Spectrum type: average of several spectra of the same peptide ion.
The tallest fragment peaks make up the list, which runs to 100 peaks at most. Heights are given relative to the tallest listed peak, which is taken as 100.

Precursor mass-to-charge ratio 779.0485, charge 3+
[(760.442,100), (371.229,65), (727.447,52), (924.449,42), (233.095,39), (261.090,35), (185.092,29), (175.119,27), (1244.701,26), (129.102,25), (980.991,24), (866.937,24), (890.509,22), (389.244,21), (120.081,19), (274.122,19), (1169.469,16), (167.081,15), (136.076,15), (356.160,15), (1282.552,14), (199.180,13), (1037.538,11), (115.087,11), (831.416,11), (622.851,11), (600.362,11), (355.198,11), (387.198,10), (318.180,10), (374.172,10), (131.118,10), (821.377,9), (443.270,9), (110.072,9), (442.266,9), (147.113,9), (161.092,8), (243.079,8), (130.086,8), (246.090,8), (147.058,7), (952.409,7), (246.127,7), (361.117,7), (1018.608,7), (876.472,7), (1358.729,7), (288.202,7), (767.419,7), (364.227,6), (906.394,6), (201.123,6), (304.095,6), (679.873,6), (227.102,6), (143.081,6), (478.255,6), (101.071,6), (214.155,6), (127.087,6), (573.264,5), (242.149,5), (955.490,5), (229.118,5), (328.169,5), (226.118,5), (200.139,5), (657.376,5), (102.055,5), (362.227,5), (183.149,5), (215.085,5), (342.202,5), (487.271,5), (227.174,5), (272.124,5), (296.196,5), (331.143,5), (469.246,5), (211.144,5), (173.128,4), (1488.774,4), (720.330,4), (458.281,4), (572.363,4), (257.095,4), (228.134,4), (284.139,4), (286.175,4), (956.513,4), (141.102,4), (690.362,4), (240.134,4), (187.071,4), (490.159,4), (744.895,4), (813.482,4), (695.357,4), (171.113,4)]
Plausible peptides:
1. EMLLDAME(+43.99)NPEKYPQLTIR | firm, 99%
Calculated monoisotopic mass: 2334.1236 Da
Protein: Formate acetyltransferase 1 (pflB, P09373)
Location: 714-732
Organism: Escherichia coli
Residues whose order the peaks leave open: E1-M2, L4-E8, P10-E11, P14-L16
Labelled peaks: Q immonium (101.071), a1 (102.055), Y immonium (136.076), y1 (175.119), a2 (233.095), b2-H2O (243.079), b2 (261.090), y2 (288.202), int. LLD (342.202), int. PEK (355.198), b3-H2O (356.160), y6^2 (364.227), b3 (374.172), y3 (389.244), b4-H2O (469.246), int. AME(+43.99)N (490.159), y10^2 (622.851), y11^2 (679.873), y6 (727.447), y7 (890.509), y8 (1018.608), y10 (1244.701), y11 (1358.729)

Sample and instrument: The sample material stems from Escherichia coli. Fragmentation was carried out by HCD.